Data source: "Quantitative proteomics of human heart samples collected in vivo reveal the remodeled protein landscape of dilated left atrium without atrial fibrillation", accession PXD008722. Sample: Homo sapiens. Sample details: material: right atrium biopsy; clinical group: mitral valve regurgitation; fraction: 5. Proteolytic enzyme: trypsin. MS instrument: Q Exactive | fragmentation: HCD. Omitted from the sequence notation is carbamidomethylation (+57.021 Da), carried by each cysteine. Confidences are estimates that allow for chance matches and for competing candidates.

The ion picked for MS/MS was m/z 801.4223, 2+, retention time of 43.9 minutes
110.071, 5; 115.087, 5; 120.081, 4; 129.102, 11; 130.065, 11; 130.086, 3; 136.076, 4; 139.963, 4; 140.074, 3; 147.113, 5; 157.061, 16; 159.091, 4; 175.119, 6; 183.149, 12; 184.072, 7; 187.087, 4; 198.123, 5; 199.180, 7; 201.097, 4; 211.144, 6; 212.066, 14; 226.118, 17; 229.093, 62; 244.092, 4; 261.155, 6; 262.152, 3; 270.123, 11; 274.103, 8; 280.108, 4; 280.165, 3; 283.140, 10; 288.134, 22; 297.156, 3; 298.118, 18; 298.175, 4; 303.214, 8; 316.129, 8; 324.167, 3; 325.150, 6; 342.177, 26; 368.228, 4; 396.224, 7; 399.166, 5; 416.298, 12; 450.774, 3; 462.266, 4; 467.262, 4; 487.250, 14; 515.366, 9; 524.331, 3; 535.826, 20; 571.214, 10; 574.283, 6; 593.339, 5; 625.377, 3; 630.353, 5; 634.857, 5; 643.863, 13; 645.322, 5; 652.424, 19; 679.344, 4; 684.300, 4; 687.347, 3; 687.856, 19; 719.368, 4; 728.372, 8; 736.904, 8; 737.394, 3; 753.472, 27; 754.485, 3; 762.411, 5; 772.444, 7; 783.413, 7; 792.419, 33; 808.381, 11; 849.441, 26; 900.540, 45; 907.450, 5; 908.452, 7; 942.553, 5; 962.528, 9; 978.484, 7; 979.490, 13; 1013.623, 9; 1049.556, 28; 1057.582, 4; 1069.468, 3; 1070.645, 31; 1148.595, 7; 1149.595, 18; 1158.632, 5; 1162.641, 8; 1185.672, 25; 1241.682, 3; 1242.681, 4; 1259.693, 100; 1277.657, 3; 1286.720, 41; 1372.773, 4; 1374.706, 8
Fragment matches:
mz,ion
147.113,y1 +K
303.214,y2 +R
416.298,y3 +L
515.366,y4 +V
652.424,y5 +H
753.472,y6 +T
900.540,y7 +F
450.774,y7++
1013.623,y8 +L
1070.645,y9 +G
535.826,y9++
1185.672,y10 +D
593.339,y10++
1286.720,y11 +T
643.863,y11++
736.904,y12++ +W
316.129,b2 +EW
728.372,b12++
129.102,y1-H2O
130.086,y1-NH3
634.857,y11-H2O++
298.118,b2-H2O
399.166,b3-H2O
571.214,b5-H2O
684.300,b6-H2O
1069.468,b9-H2O
719.368,b12-H2O++
288.134,a2
792.419,precursor-H2O++
274.103,int TDG
110.071,immonium H
120.081,immonium F
159.091,immonium W
Plausible peptides:
1. EWTDGLFTHVLRK	0.99
Modified residues: none; Precursor mass error: -3.8 ppm; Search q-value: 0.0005; Source protein: Cytoplasmic dynein 1 heavy chain 1 (DYNC1H1, Q14204); Residues: 2274-2286
Probably co-isolated: NNLPISISSNVSISR, 2+, precursor 800.94. Ions: y1 175.119, b2 229.093, y2 262.152, b3 342.177, y4 462.266, y7 762.411, y8 849.441, y9 962.528, y10 1049.556, y11 1162.641, y12 1259.693, y13 1372.773